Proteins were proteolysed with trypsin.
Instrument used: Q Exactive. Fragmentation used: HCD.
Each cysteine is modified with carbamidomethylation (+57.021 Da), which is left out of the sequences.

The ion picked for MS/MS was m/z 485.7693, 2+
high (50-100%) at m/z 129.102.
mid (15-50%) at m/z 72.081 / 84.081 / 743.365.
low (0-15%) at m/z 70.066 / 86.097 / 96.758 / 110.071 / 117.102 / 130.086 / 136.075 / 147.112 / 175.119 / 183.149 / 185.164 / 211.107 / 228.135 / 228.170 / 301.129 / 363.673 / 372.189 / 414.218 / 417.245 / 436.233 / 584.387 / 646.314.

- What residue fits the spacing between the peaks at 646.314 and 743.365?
  Observed 97.051, residue mass 97.053, matched to proline (P).

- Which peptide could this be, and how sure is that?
  VKPNDLER
Estimated probability: 99%

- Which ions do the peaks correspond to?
  70.066 imm P | 72.081 imm V | 84.081 imm K-NH3 | 86.097 imm L/I | 175.119 y1 | 228.170 b2 | 363.673 y6-NH3^2 | 372.189 y6^2 | 417.245 y3 | 436.233 y7^2 | 646.314 y5 | 743.365 y6

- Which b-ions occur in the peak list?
  b2.

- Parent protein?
  Malic enzyme (TRIADDRAFT_50795, B3S6Z9, Trichoplax adhaerens), residues 37 to 44.

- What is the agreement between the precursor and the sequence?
  Expected m/z 485.7694; deviation -0.3 ppm.